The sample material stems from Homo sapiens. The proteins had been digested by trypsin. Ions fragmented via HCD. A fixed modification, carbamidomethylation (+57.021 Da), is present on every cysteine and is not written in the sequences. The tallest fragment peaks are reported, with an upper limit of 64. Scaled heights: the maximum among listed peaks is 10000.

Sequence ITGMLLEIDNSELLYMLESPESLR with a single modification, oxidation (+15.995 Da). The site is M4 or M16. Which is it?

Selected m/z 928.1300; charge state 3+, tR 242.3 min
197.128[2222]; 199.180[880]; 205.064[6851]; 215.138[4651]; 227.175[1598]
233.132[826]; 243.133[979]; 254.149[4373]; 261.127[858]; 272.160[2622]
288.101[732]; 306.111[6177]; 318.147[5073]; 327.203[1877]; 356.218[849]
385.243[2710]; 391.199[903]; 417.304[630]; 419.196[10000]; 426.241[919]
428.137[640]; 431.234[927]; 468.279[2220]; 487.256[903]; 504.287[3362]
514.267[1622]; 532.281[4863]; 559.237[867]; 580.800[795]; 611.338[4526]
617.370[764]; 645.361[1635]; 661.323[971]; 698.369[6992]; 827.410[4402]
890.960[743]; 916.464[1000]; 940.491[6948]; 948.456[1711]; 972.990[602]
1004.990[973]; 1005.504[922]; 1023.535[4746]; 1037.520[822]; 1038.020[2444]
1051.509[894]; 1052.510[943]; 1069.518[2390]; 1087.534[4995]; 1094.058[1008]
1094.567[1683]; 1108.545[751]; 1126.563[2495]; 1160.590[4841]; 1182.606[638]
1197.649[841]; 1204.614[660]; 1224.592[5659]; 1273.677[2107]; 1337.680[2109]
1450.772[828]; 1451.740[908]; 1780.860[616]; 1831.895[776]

The site turns out to be M4: ITGM[+15.9949]LLEIDNSELLYMLESPESLR. Agreement with b4 at 419.196, b5 at 532.281 and y10 at 1224.592 is found for M4 but not for M16.

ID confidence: 99%
Ion assignments: 197.128 = b2-H2O, 215.138 = b2, 254.149 = b3-H2O, 272.160 = b3, 288.101 = internal TGM[+15.9949]-H2O, 306.111 = internal TGM[+15.9949], 318.147 = internal GM[+15.9949]L, 356.218 = internal LLE, 391.199 = a4, 419.196 = b4, 431.234 = internal GM[+15.9949]LL, 468.279 = b5-CH4SO, 487.256 = y4-NH3, 504.287 = y4, 514.267 = b5-H2O, 532.281 = b5, 617.370 = a6, 645.361 = b6, 890.960 = y15(2+), 948.456 = y16(2+), 1004.990 = y17(2+), 1069.518 = y18(2+), 1182.606 = y20(2+), 1224.592 = y10, 1337.680 = y11, 1450.772 = y12, 1780.860 = y15